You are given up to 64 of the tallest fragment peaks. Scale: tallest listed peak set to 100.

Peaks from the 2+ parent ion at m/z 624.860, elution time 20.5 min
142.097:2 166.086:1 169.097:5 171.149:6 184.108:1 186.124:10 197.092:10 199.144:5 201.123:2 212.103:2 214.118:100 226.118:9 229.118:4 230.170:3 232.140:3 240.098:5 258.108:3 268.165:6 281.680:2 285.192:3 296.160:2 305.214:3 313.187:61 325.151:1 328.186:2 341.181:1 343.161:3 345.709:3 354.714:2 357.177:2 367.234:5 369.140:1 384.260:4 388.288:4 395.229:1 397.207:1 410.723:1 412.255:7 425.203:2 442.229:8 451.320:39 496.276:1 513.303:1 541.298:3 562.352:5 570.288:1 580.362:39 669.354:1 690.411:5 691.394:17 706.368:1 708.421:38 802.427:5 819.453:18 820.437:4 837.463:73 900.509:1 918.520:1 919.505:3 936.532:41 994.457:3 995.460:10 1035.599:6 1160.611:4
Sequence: VNVVEQEK(tmtpro)
Estimated confidence: high
Modifications: a TMTpro tag on K8 | Formula: C48[13C]7H94N12[15N]2O18 | Intensity explained: 87% | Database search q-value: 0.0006 | Stretches of unproven order: V1-N2
Peak identities: 171.149 -> internal-VV-CO, 186.124 -> a2, 197.092 -> b2-NH3, 199.144 -> internal-VV, 201.123 -> internal-VE-CO, 214.118 -> b2, 229.118 -> internal-VE, 240.098 -> internal-EQ-H2O, 258.108 -> internal-EQ, 285.192 -> a3, 296.160 -> b3-NH3, 305.214 -> tag ion, 313.187 -> b3, 328.186 -> internal-VVE, 357.177 -> internal-VEQ, 384.260 -> a4, 395.229 -> b4-NH3, 410.723 -> y4-NH3 2+, 412.255 -> b4, 442.229 -> internal-NVVE, 451.320 -> y1, 513.303 -> a5, 541.298 -> b5, 562.352 -> y2-H2O, 580.362 -> y2, 669.354 -> b6, 690.411 -> y3-H2O, 691.394 -> y3-NH3, 708.421 -> y3, 819.453 -> y4-H2O, 820.437 -> y4-NH3, 837.463 -> y4, 918.520 -> y5-H2O, 919.505 -> y5-NH3, 936.532 -> y5, 1035.599 -> y6

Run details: The origin of the sample is Mus musculus. Experimental condition: extract: streptavidin-enriched biotinylated proteins; fraction: fraction 1. Protein cleavage by trypsin. MS2 fragmentation method: HCD.